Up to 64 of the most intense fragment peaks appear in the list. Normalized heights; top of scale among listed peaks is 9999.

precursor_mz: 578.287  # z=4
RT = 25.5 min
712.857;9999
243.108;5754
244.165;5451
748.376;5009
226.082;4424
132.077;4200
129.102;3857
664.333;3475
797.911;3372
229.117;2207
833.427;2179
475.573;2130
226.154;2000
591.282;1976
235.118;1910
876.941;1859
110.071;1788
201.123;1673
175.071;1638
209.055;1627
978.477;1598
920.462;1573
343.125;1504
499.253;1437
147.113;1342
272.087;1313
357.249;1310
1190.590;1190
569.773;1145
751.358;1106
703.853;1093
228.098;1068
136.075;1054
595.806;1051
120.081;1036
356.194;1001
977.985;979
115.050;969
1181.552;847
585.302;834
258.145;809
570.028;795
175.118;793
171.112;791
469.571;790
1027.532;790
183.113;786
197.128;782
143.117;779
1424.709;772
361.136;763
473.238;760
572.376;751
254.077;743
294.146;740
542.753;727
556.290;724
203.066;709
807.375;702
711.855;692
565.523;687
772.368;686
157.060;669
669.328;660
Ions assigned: imm(H) 110.07 | y1-H2O 129.10 | imm(Y) 136.08 | AV-CO internal 143.12 | y1 147.11 | SS-H2O internal 157.06 | AV internal 171.11 | SS internal 175.07 | LD-CO internal 201.12 | DS internal 203.07 | b2-NH3 226.08 | y2-H2O 226.15 | LD internal 229.12 | PH internal 235.12 | b2 243.11 | y2 244.17 | SAV internal 258.15 | b3 356.19 | y3 357.25 | DSSA internal 361.14 | y12+++ 475.57 | y13+++ 499.25 | y5 572.38 | y10++ 595.81 | y11++ 664.33 | y12-H2O++ 703.85 | y12++ 712.86 | y13++ 748.38 | y14++ 797.91 | y15++ 833.43 | y16++ 876.94 | y17++ 920.46 | y9 1027.53 | y10 1190.59 | y12 1424.71
Candidate peptides:
1. NQLDSSAVAPHYC[Carbamidomethyl]SAHSKLPK (confident, 99%)
Modifications: carbamidomethylation on C13; Formula: C99H156N30O32S; Explained intensity: 71%; Stretches of unproven order: N1-Q2, C13-H16, S17-K18

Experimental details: For these spectra the fragmentation method was HCD. Origin: chemical peptide synthesis.